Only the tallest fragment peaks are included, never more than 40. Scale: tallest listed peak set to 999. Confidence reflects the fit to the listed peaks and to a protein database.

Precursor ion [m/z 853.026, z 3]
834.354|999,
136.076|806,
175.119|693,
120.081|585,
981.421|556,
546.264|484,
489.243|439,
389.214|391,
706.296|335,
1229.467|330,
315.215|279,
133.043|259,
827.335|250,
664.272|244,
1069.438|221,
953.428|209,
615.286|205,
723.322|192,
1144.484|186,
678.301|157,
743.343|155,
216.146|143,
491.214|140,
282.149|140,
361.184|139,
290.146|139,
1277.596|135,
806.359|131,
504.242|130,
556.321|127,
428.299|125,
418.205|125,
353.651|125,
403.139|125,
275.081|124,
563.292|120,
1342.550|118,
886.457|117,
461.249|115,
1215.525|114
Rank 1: (itraq4)-TDGAGC(cam)QFYAIC(cam)NQYC(cam)DVDR (prob. 0.99)
Modifications: an iTRAQ 4-plex tag on the N-terminus, carbamidomethylation on C6, carbamidomethylation on C12 and carbamidomethylation on C16
Calculated mass: 2556.0590 Da
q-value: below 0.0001
From protein: Mucin-2 (Muc5b, E9Q5I3)
Residues: 4010-4029
Taxon: Mus musculus
Neutral mass: 2556.056 Da
Order taken from the database: T1-D2, N13-Q14
Assigned peaks: 175.119 y1; 290.146 y2; 389.214 y3; 504.242 y4; 664.272 y5; 827.335 y6; 1069.438 y8; 1229.467 y9; 1342.550 y10; 361.184 b2; 418.205 b3; 489.243 b4; 546.264 b5; 706.296 b6; 834.354 b7; 981.421 b8; 1144.484 b9; 1215.525 b10; 461.249 a4; 678.301 a6; 806.359 a7; 953.428 a8; 275.081 internal C(cam)N; 403.139 internal C(cam)NQ; 120.081 Imm-F; 133.043 Imm-C(cam); 136.076 Imm-Y

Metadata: Sample: Mus musculus. The sample: material: sperm; itraq mix: Cmtm4 knockout and wild type. The proteins underwent trypsin digestion. Which instrument? Q Exactive.